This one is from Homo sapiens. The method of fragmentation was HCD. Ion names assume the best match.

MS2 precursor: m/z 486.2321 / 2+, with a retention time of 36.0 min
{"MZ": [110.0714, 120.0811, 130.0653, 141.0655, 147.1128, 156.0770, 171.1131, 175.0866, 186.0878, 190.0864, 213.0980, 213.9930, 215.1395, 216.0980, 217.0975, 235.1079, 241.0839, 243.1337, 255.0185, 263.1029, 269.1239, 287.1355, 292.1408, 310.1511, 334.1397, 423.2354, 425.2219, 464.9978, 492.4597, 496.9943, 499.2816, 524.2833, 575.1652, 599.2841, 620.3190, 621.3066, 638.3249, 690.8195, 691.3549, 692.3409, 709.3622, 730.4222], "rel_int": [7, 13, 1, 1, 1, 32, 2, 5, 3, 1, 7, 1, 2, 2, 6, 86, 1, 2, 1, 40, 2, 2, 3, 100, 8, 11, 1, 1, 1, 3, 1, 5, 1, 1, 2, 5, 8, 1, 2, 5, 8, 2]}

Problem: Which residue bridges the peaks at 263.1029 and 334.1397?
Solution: Between the peaks lies a gap of 71.0368, matching alanine (A), for which the residue mass is 71.0371.

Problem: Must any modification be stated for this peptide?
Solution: Modifications to report: none.

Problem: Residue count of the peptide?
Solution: Residue count: 9.

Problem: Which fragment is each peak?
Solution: 110.0714 = Imm-H, 120.0811 = Imm-F, 156.0770 = y1, 186.0878 = internal-AN, 213.0980 = y2, 215.1395 = internal-TI, 216.0980 = internal-NT, 235.1079 = a2, 263.1029 = b2, 269.1239 = internal-ANT-H2O, 287.1355 = internal-ANT, 292.1408 = y3-H2O, 310.1511 = y3, 334.1397 = b3, 423.2354 = y4, 524.2833 = y5, 620.3190 = y6-H2O, 638.3249 = y6, 691.3549 = y7-H2O, 692.3409 = y7-NH3, 709.3622 = y7

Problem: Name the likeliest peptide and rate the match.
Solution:
* DFANTIPGH - secure, 99%

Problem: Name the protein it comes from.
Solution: Phosphatidate cytidylyltransferase 1 (CDS1, Q92903), residues 385 to 393; number of other genes with the same peptide: 1.

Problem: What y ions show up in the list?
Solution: y1, y2, y3, y4, y5, y6 and y7.